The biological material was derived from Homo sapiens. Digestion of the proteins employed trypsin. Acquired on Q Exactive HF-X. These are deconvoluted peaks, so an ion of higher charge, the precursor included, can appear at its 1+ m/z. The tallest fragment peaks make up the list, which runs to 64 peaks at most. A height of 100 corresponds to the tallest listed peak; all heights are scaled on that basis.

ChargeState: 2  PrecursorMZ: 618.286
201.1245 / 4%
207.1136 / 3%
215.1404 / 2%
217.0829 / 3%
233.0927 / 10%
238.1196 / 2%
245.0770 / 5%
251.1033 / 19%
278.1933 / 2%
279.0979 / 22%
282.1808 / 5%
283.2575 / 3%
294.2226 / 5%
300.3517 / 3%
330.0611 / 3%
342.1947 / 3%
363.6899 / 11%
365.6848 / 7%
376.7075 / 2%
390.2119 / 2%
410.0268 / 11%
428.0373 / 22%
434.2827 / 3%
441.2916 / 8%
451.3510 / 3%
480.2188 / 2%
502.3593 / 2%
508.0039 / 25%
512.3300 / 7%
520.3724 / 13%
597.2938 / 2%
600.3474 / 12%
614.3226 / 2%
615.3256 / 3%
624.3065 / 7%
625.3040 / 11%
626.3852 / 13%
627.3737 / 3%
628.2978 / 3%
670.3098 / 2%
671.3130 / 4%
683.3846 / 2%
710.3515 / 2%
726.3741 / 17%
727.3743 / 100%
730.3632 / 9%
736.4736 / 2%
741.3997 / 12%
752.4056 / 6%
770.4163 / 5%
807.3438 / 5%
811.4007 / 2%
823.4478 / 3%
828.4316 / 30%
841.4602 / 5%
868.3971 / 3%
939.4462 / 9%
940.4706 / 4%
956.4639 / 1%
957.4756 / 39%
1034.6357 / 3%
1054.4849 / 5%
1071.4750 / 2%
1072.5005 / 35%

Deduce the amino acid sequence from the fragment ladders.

The precursor at m/z 618.286, charge 2+, has a neutral mass of 1234.557 Da.

y series, reading in from the C-terminus, initial value water plus a proton (19.018):
y 294.2226: +275.2048 = a gap, left open
y 441.2916: +147.0690 = F
y 512.3300: +71.0384 = A
y 741.3997: +229.0697 = perhaps D + N (order unknown)
y 828.4316: +87.0319 = S
y 957.4756: +129.0440 = E
y 1072.5005: +115.0249 = D
From: last y ion; to: whole peptide (MH+); difference: 163.06 = Y

That gives YDES{229.0697}AF{275.2048}; these steps do not settle the rest.

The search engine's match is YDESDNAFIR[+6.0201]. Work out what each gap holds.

229.0697: DN, 229.070 by calculation
275.2048: IR[+6.0201], 275.205 by calculation
Total: 1234.556 Da calculated, 1234.557 Da from the precursor.

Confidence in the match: confident
Fragment assignments:
251.1033 a2
279.0979 b2
294.2226 y2
441.2916 y3
512.3300 y4
741.3997 y6
811.4007 y7-NH3
828.4316 y7
957.4756 y8
1054.4849 y9-H2O
1072.5005 y9